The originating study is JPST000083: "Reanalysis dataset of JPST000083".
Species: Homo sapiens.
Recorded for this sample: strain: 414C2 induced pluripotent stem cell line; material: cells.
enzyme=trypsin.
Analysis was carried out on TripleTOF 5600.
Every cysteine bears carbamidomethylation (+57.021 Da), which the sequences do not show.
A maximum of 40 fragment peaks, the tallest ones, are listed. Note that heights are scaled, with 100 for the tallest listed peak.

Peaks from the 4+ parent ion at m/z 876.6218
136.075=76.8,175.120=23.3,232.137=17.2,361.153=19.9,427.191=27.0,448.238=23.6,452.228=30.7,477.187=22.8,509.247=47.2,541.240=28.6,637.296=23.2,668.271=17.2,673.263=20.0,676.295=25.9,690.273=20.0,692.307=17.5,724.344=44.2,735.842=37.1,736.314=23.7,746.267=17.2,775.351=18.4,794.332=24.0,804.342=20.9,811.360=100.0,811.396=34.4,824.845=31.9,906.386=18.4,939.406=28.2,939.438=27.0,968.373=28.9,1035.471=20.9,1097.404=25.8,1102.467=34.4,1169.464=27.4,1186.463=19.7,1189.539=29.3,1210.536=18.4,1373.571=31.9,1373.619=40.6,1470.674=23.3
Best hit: QGGYSQSNYNSPGSGQNYSGPPSSYQSSQGGYGR (prob. 0.90)
PTMs: none
Error: -2.9 ppm
Intensity explained: 60%
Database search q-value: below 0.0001
Taxon: Homo sapiens
Order not shown by the fragments: Q1-S11, P12-G20, P22-S23, S24-Y25, G31-Y32
Assigned peaks:
136.075=76.8 "Imm-Y",175.120=23.3 "y1",232.137=17.2 "y2",361.153=19.9 "unknown",427.191=27.0 "unknown",448.238=23.6 "unknown",452.228=30.7 "y4",477.187=22.8 "unknown",509.247=47.2 "y5",541.240=28.6 "internal-PGSGQN",637.296=23.2 "y6",668.271=17.2 "unknown",673.263=20.0 "unknown",676.295=25.9 "unknown",690.273=20.0 "unknown",692.307=17.5 "unknown",724.344=44.2 "y7",735.842=37.1 "y14^2",736.314=23.7 "unknown",746.267=17.2 "unknown",775.351=18.4 "unknown",794.332=24.0 "y8-17",804.342=20.9 "b8-18",811.360=100.0 "y8",811.396=34.4 "unknown",824.845=31.9 "unknown",906.386=18.4 "unknown",939.406=28.2 "unknown",939.438=27.0 "y9",968.373=28.9 "b9-17",1035.471=20.9 "unknown",1097.404=25.8 "unknown",1102.467=34.4 "y22-17^2",1169.464=27.4 "b11-17",1186.463=19.7 "b11",1189.539=29.3 "y11",1210.536=18.4 "unknown",1373.571=31.9 "unknown",1373.619=40.6 "y13",1470.674=23.3 "y14"